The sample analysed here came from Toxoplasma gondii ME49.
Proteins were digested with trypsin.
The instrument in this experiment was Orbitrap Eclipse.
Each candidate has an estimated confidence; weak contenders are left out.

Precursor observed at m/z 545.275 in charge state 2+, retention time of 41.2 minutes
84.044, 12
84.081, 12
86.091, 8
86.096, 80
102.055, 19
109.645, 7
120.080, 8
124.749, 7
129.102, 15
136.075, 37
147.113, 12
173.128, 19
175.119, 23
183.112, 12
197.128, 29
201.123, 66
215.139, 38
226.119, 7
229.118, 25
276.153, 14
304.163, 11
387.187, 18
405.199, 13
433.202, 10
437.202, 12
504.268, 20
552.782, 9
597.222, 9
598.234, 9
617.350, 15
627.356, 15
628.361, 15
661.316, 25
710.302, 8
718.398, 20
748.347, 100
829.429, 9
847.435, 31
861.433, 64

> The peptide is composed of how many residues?
Its length is 9 residues.

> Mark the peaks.
immonium E-H2O (84.04), immonium L/I (86.10), a1 (102.06), y1 (175.12), a2 (201.12), b2 (229.12), y2 (304.16), y3 (433.20), y5 (661.32), y6 (748.35), y7 (861.43)

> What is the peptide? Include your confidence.
EVISDLEER 99%

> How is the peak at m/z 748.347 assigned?
At m/z 748.347 the ion is y6, which denotes the last 6 residues (SDLEER), charge 1+.

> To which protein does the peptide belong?
AMP deaminase (TGME49_234280, S8F041), residues 474 to 482.

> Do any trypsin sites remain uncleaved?
No site was missed.